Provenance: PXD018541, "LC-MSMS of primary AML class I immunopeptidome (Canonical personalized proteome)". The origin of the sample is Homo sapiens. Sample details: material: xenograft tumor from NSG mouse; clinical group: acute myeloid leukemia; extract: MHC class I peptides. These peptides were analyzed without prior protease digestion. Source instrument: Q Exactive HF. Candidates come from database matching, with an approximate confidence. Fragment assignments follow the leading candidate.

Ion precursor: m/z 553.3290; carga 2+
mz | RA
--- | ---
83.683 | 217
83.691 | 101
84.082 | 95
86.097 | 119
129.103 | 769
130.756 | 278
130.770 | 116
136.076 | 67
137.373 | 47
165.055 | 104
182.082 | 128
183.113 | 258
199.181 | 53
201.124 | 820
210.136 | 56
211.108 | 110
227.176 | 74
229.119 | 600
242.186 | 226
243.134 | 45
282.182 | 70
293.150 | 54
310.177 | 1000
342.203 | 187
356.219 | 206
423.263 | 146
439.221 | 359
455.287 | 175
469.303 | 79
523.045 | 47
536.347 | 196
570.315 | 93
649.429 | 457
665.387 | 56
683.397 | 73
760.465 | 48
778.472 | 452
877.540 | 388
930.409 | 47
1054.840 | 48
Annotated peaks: 84.082 K-NH3 immonium; 86.097 L/I immonium; 136.076 Y immonium; 182.082 y1; 199.181 int LL-CO; 201.124 a2; 211.108 b2-H2O; 227.176 int LL; 229.119 b2; 242.186 int IK; 243.134 int EL; 293.150 y2-NH3; 310.177 y2; 342.203 int VEL; 356.219 int ELL; 423.263 y3; 439.221 b4-H2O; 455.287 int VELL; 469.303 int ELLI; 536.347 y4; 570.315 b5; 649.429 y5; 665.387 b6-H2O; 683.397 b6; 760.465 y6-H2O; 778.472 y6; 877.540 y7
Peptide matches:
* EVVELLIKY - 0.99
Mods: none
Matched intensity: 75%
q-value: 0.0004
From protein: GA-binding protein subunit beta-1 (GABPB1, Q06547)
Residues: 118-126
Species: Homo sapiens
Measured neutral mass: 1104.643 Da
Order taken from the database: E1-V2